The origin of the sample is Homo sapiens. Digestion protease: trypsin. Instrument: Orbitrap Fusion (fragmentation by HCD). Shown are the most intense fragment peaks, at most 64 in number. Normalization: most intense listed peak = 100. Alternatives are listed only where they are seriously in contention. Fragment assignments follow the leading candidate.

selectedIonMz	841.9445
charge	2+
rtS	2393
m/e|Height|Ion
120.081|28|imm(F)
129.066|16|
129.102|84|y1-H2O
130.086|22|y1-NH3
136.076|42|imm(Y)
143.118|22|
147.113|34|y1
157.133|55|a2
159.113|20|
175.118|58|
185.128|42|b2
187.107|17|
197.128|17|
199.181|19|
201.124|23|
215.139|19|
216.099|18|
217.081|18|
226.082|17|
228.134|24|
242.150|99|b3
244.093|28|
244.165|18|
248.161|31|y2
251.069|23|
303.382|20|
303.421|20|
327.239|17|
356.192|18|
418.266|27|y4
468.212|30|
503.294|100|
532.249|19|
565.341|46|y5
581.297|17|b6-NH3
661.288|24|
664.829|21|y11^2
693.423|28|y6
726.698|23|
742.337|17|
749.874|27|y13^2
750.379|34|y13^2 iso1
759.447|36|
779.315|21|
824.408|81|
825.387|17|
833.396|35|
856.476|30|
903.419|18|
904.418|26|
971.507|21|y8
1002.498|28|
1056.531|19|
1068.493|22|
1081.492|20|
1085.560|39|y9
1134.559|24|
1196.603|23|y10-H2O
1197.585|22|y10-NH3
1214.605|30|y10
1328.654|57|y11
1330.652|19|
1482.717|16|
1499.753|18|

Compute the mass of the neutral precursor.
1681.874 Da, the result of (m/z minus 1.00728) times 2.

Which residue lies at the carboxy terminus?
K (lysine).

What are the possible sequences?
ALGLNENDYKFGLTK
Est. probability: 99%

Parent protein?
Unconventional myosin-VI (MYO6, Q9UM54), residues 741 to 755.